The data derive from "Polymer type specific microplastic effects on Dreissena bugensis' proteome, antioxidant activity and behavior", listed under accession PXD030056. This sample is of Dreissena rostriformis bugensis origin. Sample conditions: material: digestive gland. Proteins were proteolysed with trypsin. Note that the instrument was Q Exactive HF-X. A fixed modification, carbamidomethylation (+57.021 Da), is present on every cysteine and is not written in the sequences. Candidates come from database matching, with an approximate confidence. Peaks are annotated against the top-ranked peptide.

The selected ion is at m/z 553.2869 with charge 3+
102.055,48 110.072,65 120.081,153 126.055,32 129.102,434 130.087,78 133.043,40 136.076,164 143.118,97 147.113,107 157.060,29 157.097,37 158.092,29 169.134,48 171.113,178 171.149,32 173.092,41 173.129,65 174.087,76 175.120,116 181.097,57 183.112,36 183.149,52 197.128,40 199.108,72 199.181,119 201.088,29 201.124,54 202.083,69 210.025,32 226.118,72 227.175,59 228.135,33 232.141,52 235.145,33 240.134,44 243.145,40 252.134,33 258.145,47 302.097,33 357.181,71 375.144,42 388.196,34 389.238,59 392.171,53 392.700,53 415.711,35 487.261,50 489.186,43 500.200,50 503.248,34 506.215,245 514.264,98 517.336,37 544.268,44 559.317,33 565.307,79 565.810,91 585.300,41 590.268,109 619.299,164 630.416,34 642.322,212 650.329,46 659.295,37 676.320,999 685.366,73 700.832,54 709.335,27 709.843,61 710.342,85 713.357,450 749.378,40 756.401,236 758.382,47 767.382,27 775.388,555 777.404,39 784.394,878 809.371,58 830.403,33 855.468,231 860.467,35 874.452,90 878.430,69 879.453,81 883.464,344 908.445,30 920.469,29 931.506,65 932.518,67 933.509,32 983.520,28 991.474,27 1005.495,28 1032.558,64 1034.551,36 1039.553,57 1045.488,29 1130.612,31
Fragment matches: y1+ +R (175.12); y2+ +G (232.14); y3+ +C (392.17); y4+ +N (506.22); y5+ +L (619.30); y6+ +G (676.32); y7+ +V (775.39); y7++ (388.20); y8+ +V (874.45); b4+ (514.26); b5+ +A (585.30); b6+ +G (642.32); b7+ +A (713.36); b7++ (357.18); b8+ +A (784.39); b8++ (392.70); b9+ +V (883.46); b11+ +VG (1039.55); y1-NH3+ (158.09); y3-NH3+ (375.14); y4-NH3+ (489.19); y6-NH3+ (659.30); a7+ (685.37); a8+ (756.40); a9+ (855.47); internal-VG-CO (129.10); internal-AV-CO (143.12); internal-VG (157.10); internal-AV (171.11); internal-LN (228.14); immonium E (102.06); immonium C(cam) (133.04)
Possible identities:
1. RLEDAGAAVVGLNCGR (0.99)
Mods: only the fixed ones
Chemical formula: C67H116N24O23S
Monoisotopic mass: 1656.8366 Da
Matched intensity: 63%
Protein: Hcy-binding domain-containing protein (DPMN_160246, A0A9D4INK9)
Residues: 199-214
Precursor neutral mass: 1656.839 Da